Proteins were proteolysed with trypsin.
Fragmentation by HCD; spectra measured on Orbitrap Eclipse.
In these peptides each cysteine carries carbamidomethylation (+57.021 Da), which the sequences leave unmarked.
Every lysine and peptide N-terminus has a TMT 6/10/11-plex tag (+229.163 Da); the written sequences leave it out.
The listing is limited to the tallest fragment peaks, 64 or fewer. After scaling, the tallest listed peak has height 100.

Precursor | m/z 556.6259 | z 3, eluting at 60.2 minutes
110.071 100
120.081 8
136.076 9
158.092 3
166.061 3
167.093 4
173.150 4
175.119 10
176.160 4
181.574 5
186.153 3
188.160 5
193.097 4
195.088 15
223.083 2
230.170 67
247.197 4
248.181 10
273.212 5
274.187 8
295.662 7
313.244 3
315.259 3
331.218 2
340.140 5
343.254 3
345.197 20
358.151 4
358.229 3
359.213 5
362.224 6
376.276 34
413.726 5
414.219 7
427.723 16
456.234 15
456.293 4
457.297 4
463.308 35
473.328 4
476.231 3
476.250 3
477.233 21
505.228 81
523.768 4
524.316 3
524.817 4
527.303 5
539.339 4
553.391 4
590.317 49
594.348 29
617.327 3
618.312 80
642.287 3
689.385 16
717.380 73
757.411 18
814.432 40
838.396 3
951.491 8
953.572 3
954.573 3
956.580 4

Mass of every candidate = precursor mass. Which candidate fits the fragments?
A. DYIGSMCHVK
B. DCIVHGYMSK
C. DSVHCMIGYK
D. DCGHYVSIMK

Answer: B
The matched b and y ions number 2 for A, 13 for B, 3 for C and 3 for D.

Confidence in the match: very strong, 99%
Assigned peaks:
m/z 110.071: immonium H
m/z 136.076: immonium Y
m/z 167.093: HG-CO internal
m/z 195.088: HG internal
m/z 230.170: whole tag
m/z 345.197: b1
m/z 358.151: HGY internal
m/z 376.276: y1
m/z 427.723: b5(2+)
m/z 456.234: b6(2+)
m/z 463.308: y2
m/z 476.250: y6(2+)
m/z 477.233: a2
m/z 505.228: b2
m/z 590.317: a3
m/z 594.348: y3
m/z 618.312: b3
m/z 689.385: a4
m/z 717.380: b4
m/z 757.411: y4
m/z 814.432: y5
m/z 951.491: y6